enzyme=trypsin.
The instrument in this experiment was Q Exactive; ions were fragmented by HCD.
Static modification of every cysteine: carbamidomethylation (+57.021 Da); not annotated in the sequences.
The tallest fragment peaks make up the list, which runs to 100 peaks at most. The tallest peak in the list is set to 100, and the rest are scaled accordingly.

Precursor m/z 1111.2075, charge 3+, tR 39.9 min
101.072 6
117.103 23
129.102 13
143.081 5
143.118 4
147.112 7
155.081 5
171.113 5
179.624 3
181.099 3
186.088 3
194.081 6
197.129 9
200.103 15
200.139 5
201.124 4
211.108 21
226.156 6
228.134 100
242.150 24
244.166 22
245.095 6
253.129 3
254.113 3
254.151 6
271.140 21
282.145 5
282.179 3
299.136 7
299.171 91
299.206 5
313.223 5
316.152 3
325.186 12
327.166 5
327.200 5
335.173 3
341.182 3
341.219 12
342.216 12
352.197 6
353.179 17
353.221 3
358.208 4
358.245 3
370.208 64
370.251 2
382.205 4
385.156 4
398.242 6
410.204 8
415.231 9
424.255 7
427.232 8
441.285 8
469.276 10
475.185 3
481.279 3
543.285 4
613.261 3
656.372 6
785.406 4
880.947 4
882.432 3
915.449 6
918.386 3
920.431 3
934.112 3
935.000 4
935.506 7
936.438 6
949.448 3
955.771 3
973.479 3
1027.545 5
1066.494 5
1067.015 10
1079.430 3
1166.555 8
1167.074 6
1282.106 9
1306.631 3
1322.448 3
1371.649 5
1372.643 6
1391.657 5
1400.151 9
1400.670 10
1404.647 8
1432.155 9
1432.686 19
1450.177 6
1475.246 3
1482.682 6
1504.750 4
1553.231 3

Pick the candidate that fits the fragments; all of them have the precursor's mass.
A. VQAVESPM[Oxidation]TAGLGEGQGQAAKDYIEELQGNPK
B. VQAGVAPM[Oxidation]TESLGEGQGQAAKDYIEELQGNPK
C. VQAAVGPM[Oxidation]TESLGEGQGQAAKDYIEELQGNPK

C

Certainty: 0.99
Peaks accounted for:
| m/z | ion |
|---|---|
| 147.112 | y1 +K |
| 244.166 | y2 +P |
| 358.208 | y3 +N |
| 415.231 | y4 +G |
| 543.285 | y5 +Q |
| 656.372 | y6 +L |
| 785.406 | y7 +E |
| 1027.545 | y9 +IE |
| 1504.750 | y13 |
| 880.947 | y16²⁺ +GQA |
| 973.479 | y18²⁺ +GQ |
| 1166.555 | y22²⁺ |
| 1432.155 | y27²⁺ |
| 228.134 | b2 +VQ |
| 299.171 | b3 +A |
| 370.208 | b4 +A |
| 469.276 | b5 +V |
| 129.102 | y1-H2O |
| 226.156 | y2-H2O |
| 341.182 | y3-NH3 |
| 211.108 | b2-NH3 |
| 282.145 | b3-NH3 |
| 352.197 | b4-H2O |
| 353.179 | b4-NH3 |
| 1450.177 | b28-H2O²⁺ |
| 200.139 | a2 |
| 342.216 | a4 |
| 441.285 | a5 |
| 143.081 | internal AA |
| 143.118 | internal AV-CO |
| 155.081 | internal GP |
| 171.113 | internal AV |
| 186.088 | internal GQ |
| 200.103 | internal QA |
| 201.124 | internal SL |
| 242.150 | internal LQ |
| 245.095 | internal PM[Oxidation] |
| 254.151 | internal VGP |
| 271.140 | internal QAA |
| 325.186 | internal AVGP |
| 475.185 | internal PM[Oxidation]TE |
| 101.072 | immonium Q |